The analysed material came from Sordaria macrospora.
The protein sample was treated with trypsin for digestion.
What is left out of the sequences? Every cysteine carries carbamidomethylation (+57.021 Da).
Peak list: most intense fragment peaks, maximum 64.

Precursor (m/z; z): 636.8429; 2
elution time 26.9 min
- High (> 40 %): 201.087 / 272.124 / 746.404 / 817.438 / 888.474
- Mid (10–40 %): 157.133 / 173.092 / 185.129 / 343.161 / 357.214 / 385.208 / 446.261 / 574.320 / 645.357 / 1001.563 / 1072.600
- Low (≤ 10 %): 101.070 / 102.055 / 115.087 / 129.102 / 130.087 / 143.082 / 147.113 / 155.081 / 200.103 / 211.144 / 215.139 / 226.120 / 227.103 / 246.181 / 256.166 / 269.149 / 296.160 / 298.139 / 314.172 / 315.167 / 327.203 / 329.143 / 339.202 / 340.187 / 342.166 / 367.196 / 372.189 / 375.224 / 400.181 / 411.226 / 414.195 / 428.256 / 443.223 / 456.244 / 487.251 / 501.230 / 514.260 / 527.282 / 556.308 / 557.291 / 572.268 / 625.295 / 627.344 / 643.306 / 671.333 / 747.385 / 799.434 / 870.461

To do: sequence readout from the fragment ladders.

In neutral form, the 2+ precursor at m/z 636.8429 has a mass of 1271.671 Da.

y-ion ladder, read starting at the C-terminus, from H2O plus a proton (19.018):
y1 147.113: +128.095 = K
y2 246.181: +99.068 = V
y3 375.224: +129.043 = E
y4 446.261: +71.037 = A
y5 574.320: +128.059 = Q
y6 645.357: +71.037 = A
y7 746.404: +101.047 = T
y8 817.438: +71.034 = A
y9 888.474: +71.036 = A
y10 1001.563: +113.089 = L/I
y11 1072.600: +71.037 = A
Intact peptide (MH+) less the final y ion: 200.08 = perhaps A + E (order unknown)

b ions read from the N-terminal end; the starting point is a proton (1.007):
b2 201.087: +200.080 = perhaps A + E (order unknown)
b3 272.124: +71.037 = A
b4 385.208: +113.084 = L/I
b5 456.244: +71.036 = A
b6 527.282: +71.038 = A

Combined: <gap 200.080>ALAATAQAEVK. These steps give only the mass of each gap. Leu and Ile weigh the same, so both are written L.

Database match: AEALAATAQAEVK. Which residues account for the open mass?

200.080 Da is AE, whose residues add up to 200.080.
Its calculated mass is 1271.672 Da, and the precursor gives 1271.671.

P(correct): 99%
Explained peaks: 888.474 -> y9 | 272.124 -> b3 | 201.087 -> b2 | 817.438 -> y8 | 746.404 -> y7 | 173.092 -> a2 | 1001.563 -> y10 | 645.357 -> y6 | 1072.600 -> y11 | 357.214 -> y3-H2O | 157.133 -> internal AL-CO | 185.129 -> internal AL | 385.208 -> b4 | 446.261 -> y4 | 574.320 -> y5 | 147.113 -> y1 | 256.166 -> internal ALA | 870.461 -> y9-H2O | 246.181 -> y2 | 799.434 -> y8-H2O | 129.102 -> y1-H2O | 102.055 -> Imm-E | 456.244 -> b5 | 367.196 -> b4-H2O | 375.224 -> y3 | 327.203 -> internal ALAA | 296.160 -> internal EAL-H2O | 143.082 -> internal AA | 314.172 -> internal EAL | 557.291 -> y5-NH3 | 372.189 -> internal ATAQ | 130.087 -> y1-NH3 | 400.181 -> internal AQAE | 200.103 -> internal AQ | 115.087 -> internal AA-CO | 329.143 -> internal QAE | 556.308 -> y5-H2O | 315.167 -> internal AATA | 101.070 -> Imm-Q | 527.282 -> b6 | 627.344 -> y6-H2O